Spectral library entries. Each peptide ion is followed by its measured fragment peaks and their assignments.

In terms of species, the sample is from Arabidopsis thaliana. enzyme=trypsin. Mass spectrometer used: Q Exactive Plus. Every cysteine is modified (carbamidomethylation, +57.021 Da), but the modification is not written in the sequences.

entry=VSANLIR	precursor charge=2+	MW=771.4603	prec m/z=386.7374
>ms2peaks
86.097 <100>[imm. L/I] 72.081 <59>[imm. V] 70.066 <58> 272.172 <43> 136.076 <36> 157.134 <27>
129.102 <24> 175.119 <19>[y1] 405.235 <17> 84.081 <16> 673.398 <13>[y6] 712.411 <11>
586.368 <11>[y5] 147.113 <10> 185.128 <8> 74.061 <8> 104.053 <7> 286.182 <7>
84.045 <7> 60.045 <7>[imm. S] 159.113 <7>[a2] 233.128 <6> 130.086 <6> 102.055 <5>
571.364 <5> 187.108 <5>[b2] 488.281 <5> 187.144 <4> 173.128 <4> 143.118 <4>
88.040 <4> 120.081 <4> 201.123 <4> 112.087 <4>[imm. R-NH3] 515.332 <4>[y4] 101.072 <4>
535.776 <4> 110.072 <4> 236.041 <4> 185.165 <3> 507.270 <3> 255.144 <3>
158.092 <3>[y1-NH3] 257.161 <3> 87.056 <3>[imm. N] 474.305 <3> 244.166 <3> 175.089 <3>
341.189 <3> 396.723 <3> 249.160 <3> 356.709 <3> 129.066 <3> 240.135 <3>[b3-H2O]
658.364 <3> 56.050 <3> 92.017 <3> 262.150 <3> 210.025 <3> 695.386 <3>
478.765 <3> 204.134 <2> 192.999 <2> 584.315 <2> 159.077 <2> 169.097 <2>[b2-H2O]
117.066 <2> 171.113 <2> 261.123 <2> 115.087 <2> 72.516 <2> 260.197 <2>
200.140 <2> 254.160 <2> 401.730 <2> 199.180 <2> 85.011 <2> 393.217 <2>
467.261 <2>[b5-H2O] 293.194 <2> 55.055 <2> 157.098 <2> 131.081 <2> 288.204 <2>[y2]
115.050 <2> 113.071 <2> 116.071 <2> 212.103 <2> 203.085 <2> 178.053 <2>
141.066 <2> 141.102 <2> 69.071 <2> 160.043 <2> 545.299 <1> 240.097 <1>
195.113 <1> 130.068 <1> 229.118 <1> 258.144 <1>[b3]
Confidence: 90%

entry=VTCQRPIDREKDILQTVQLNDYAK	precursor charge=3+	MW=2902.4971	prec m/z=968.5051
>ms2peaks
210.025 <100> 1262.156 <94>[b21++] 749.875 <88>[b12++] 837.393 <71> 381.213 <59>[y3] 1673.789 <59>
1159.543 <57> 970.475 <54>[b8] 1027.545 <54> 1209.599 <53> 825.448 <50> 1195.069 <48>
962.828 <44>[precursor-NH3+++] 1259.595 <43> 1323.660 <36> 1105.506 <36> 926.984 <34>[b15++] 959.468 <33>
218.150 <33>[y2] 1102.544 <32> 1179.585 <32>[y10] 566.368 <32> 990.468 <30> 1204.590 <29>
1379.187 <29>[b23++] 1052.009 <28> 1337.685 <28> 246.181 <27> 1147.605 <26>[b19++] 1161.555 <26>
1344.191 <26> 1091.078 <25>[b18++] 1266.628 <25> 1352.629 <25> 201.123 <24>[b2] 1388.204 <24>
202.082 <23> 954.488 <23> 1571.874 <23> 312.155 <22> 1229.657 <22> 213.087 <22>
862.415 <22> 657.317 <21> 770.397 <21> 1150.534 <21> 781.410 <21> 962.498 <21>[precursor-H2O+++]
1343.667 <21>[b22++] 1405.774 <21>[y12] 950.502 <21>[y8] 240.134 <20> 679.383 <20> 1131.034 <20>
544.278 <20> 943.449 <20> 1057.496 <20> 226.155 <20> 581.275 <20> 1205.621 <20>
1113.508 <20> 1122.518 <20> 723.351 <19> 1023.507 <19> 699.413 <19> 836.428 <19>
1173.544 <19> 951.493 <19> 226.118 <19> 227.103 <19> 388.163 <19> 938.479 <19>
632.298 <19> 1074.029 <18> 840.458 <18> 956.985 <18> 1027.050 <18>[b17++] 229.118 <18>
1448.626 <18> 692.357 <17>[b11++] 1068.480 <17> 957.500 <17> 1137.558 <17> 1177.600 <17>
1238.572 <17>[b10-NH3] 217.083 <17> 228.135 <17> 881.450 <17> 977.503 <16>[b16++] 1116.595 <16>
427.217 <16> 1193.572 <16> 1148.134 <16> 1034.515 <16>[y9-NH3] 1004.515 <16> 1070.515 <16>
239.151 <16> 1192.568 <15> 940.490 <15> 958.451 <15>
Confidence: 99%

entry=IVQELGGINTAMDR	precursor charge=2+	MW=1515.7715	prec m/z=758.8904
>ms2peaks
210.025 <100> 129.102 <25> 934.441 <25>[y9] 178.053 <22> 1233.619 <21> 285.155 <19>
186.087 <17> 212.021 <16> 1086.551 <15> 485.285 <13> 147.113 <13> 175.118 <11>[y1]
258.108 <11> 514.276 <11> 914.498 <10> 136.076 <9> 299.062 <9> 889.491 <9>
185.165 <8>[a2] 120.081 <8> 260.197 <8> 226.119 <7> 130.086 <7> 1176.564 <7>[y11]
750.873 <7> 341.219 <6>[b3] 877.412 <6>[y8] 158.092 <6>[y1-NH3] 213.160 <6>[b2] 1305.621 <6>
1047.517 <6>[y10] 470.258 <6>[b4] 742.378 <6> 740.433 <6> 1041.536 <5> 268.129 <5>
1029.518 <5>[y10-H2O] 556.317 <5> 110.071 <5> 634.832 <5> 827.472 <5> 201.123 <5>
160.042 <5> 228.134 <5> 176.019 <5> 1025.536 <5> 195.114 <4> 144.048 <4>
159.092 <4> 749.890 <4>[precursor-H2O++] 244.093 <4> 643.814 <4>[y12-H2O++] 371.138 <4> 371.194 <4>
244.165 <4> 194.030 <4> 123.989 <4> 134.993 <4> 788.446 <4> 215.138 <4>
660.392 <4> 167.118 <4> 212.039 <4> 750.373 <4>[precursor-NH3++] 143.118 <3> 909.919 <3>
474.329 <3> 880.903 <3> 115.087 <3> 183.150 <3> 240.135 <3> 521.271 <3>
211.109 <3> 359.028 <3> 258.144 <3> 707.313 <3>[y6] 879.434 <3> 173.126 <3>
555.255 <3> 848.443 <3> 859.407 <3>[y8-H2O] 930.425 <3> 1023.487 <3> 1345.313 <3>
504.101 <3> 1017.948 <3> 715.868 <3> 912.429 <3> 956.466 <3> 192.999 <3>
228.034 <3> 169.097 <3> 113.071 <2> 123.838 <2> 159.113 <2> 239.095 <2>
141.066 <2> 269.862 <2> 244.846 <2> 138.055 <2>
Confidence: 99%

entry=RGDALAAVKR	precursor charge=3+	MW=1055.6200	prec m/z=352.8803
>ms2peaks
254.150 <100> 86.097 <20>[imm. L/I] 143.118 <9> 325.223 <8> 155.118 <7> 400.194 <6>[b4]
129.102 <6> 171.113 <5> 473.320 <4>[y4] 175.119 <4>[y1] 120.081 <4> 544.357 <4>[y5]
513.278 <4>[b5] 226.155 <4> 84.081 <3>[imm. K-NH3] 329.156 <2>[b3] 183.113 <2> 402.285 <2>[y3]
472.731 <2> 428.260 <2> 155.082 <2> 147.113 <2> 110.071 <2> 136.075 <2>
272.681 <2>[y5++] 462.267 <2> 303.214 <1>[y2] 160.043 <1> 584.317 <1>[b6] 237.162 <1>[y4++]
399.198 <1> 142.032 <1> 84.045 <1> 130.086 <1> 244.166 <1> 485.283 <1>[a5]
74.061 <1>
Confidence: 99%